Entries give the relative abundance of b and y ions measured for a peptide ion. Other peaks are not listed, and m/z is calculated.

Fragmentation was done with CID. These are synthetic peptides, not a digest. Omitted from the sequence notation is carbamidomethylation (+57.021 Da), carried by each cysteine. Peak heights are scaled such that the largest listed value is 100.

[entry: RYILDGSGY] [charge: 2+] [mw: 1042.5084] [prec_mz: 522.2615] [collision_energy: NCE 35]
# mass, height, assignment
182.081, 48, y1
239.103, 48, y2
320.172, 5, b2
326.135, 9, y3
359.698, 8, b6(2+)
383.156, 23, y4
403.214, 2, b7(2+)
431.725, 23, b8(2+)
433.256, 38, b3
498.183, 38, y5
546.340, 52, b4
611.267, 32, y6
661.367, 41, b5
718.388, 15, b6
724.351, 5, y7
805.420, 79, b7
862.442, 100, b8

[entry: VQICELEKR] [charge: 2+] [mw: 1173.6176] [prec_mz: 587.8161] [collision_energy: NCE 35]
# mass, height, assignment
175.119, 5, y1
228.134, 34, b2
303.214, 43, y2
341.218, 7, b3
417.711, 5, y6(2+)
432.257, 11, y3
474.253, 42, y7(2+)
500.760, 1, b8(2+)
501.249, 3, b4
538.282, 30, y8(2+)
545.341, 15, y4
630.292, 3, b5
674.383, 18, y5
743.376, 5, b6
834.414, 73, y6
872.418, 23, b7
947.498, 100, y7
1000.513, 2, b8

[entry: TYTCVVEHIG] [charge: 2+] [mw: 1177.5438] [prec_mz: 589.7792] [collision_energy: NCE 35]
# mass, height, assignment
189.123, 5, y2
265.118, 30, b2
326.182, 18, y3
327.184, 2, y6(2+)
366.166, 9, b3
455.225, 23, y4
457.724, 55, y8(2+)
495.721, 52, b8(2+)
526.197, 11, b4
539.255, 11, y9(2+)
552.263, 59, b9(2+)
554.293, 59, y5
625.265, 11, b5
653.362, 18, y6
724.333, 14, b6
813.392, 30, y7
853.376, 9, b7
914.440, 100, y8
990.435, 30, b8

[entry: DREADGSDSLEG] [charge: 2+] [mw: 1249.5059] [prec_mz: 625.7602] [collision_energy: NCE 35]
# mass, height, assignment
205.082, 3, y2
318.166, 1, y3
467.181, 1, b9(2+)
472.215, 3, b4
520.225, 2, y5
523.723, 10, b10(2+)
587.242, 3, b5
588.244, 100, b11(2+)
607.257, 6, y6
664.278, 2, y7
731.295, 3, b7
779.305, 2, y8
846.322, 3, b8
933.354, 5, b9
1046.438, 24, b10

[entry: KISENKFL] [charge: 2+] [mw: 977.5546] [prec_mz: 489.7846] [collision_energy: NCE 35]
# mass, height, assignment
229.634, 12, b4(2+)
242.186, 32, b2
261.158, 5, y4(2+)
279.170, 53, y2
286.656, 2, b5(2+)
325.679, 7, y5(2+)
329.218, 2, b3
350.703, 4, b6(2+)
369.195, 4, y6(2+)
407.265, 18, y3
424.237, 100, b7(2+)
425.737, 11, y7(2+)
458.261, 21, b4
521.308, 16, y4
572.304, 12, b5
650.351, 7, y5
700.399, 93, b6
737.383, 84, y6
847.467, 5, b7
850.467, 60, y7

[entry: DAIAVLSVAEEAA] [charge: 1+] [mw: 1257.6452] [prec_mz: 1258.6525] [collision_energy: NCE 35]
# mass, height, assignment
470.261, 2, b5
583.345, 3, b6
670.377, 3, b7
769.445, 8, b8
789.399, 3, y8
840.483, 12, b9
969.525, 14, b10
1098.568, 47, b11
1143.626, 2, y12
1169.605, 100, b12

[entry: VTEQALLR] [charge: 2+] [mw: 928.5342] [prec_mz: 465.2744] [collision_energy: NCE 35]
# mass, height, assignment
175.119, 14, y1
201.123, 28, b2
288.203, 30, y2
330.166, 3, b3
365.216, 20, y6(2+)
401.287, 26, y3
415.740, 22, y7(2+)
458.225, 11, b4
472.324, 28, y4
529.262, 11, b5
600.383, 33, y5
642.346, 13, b6
729.425, 100, y6
755.430, 15, b7
830.473, 20, y7